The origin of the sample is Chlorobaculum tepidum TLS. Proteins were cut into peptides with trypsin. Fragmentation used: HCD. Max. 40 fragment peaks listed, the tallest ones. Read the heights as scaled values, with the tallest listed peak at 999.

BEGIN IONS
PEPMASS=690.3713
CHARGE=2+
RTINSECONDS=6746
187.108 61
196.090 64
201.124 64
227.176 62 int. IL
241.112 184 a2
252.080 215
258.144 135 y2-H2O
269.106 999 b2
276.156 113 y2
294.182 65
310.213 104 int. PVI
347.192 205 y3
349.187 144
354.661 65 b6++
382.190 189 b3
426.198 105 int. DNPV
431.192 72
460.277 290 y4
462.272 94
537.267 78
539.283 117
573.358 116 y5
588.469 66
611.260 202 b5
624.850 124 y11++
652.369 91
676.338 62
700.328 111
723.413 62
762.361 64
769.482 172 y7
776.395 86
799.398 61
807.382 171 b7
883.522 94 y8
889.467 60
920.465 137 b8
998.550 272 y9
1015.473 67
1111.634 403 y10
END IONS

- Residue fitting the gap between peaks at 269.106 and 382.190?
  A gap of 113.084 fits leucine or isoleucine (L/I), residue mass 113.084.

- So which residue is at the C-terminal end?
  That is lysine (K).

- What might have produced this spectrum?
  MHLDNPVILAEK 0.99
Probable second peptide in the scan: SM(+15.99)MDTVYNEFK (2+), giving y2 at 294.18, y4 at 537.27, y5 at 700.33, y6 at 799.40, y8 at 1015.47